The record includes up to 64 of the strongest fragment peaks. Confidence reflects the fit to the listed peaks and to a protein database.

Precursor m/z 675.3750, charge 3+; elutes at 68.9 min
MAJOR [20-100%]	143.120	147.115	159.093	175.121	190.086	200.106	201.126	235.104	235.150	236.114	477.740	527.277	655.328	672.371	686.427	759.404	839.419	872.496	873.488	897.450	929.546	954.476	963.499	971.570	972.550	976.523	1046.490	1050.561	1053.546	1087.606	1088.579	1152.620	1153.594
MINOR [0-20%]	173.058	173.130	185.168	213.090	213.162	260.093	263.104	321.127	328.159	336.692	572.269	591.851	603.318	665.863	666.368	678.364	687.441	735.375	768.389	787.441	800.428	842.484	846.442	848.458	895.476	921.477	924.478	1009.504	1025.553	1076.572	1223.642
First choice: SRPQDALEGVVLSPSLEAR (almost certain, 99%)
Theoretical neutral mass: 2023.0698 Da; Precursor mass error: +16.5 ppm; Share of listed intensity explained: 39%; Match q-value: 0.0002; Protein: ATPase family AAA domain-containing protein 3A (ATAD3A, Q9NVI7); Precursor neutral mass: 2023.103 Da
Fragment matches:
759.40 → y7
672.37 → y6
954.48 → b9
872.50 → y8
1053.55 → b10
971.57 → y9
1152.62 → b11
175.12 → y1
477.74 → b9++
655.33 → b6
897.45 → b8
527.28 → b10++
336.69 → y6++
1025.55 → a10
328.16 → b6++

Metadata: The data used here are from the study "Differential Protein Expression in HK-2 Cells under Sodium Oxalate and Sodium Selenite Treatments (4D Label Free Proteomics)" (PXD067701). The sample comes from Homo sapiens. Recorded for this sample: strain: HK-2; material: cells; treatment: sodium oxalate. Digestion: trypsin. MS/MS on Q Exactive, fragmentation by HCD.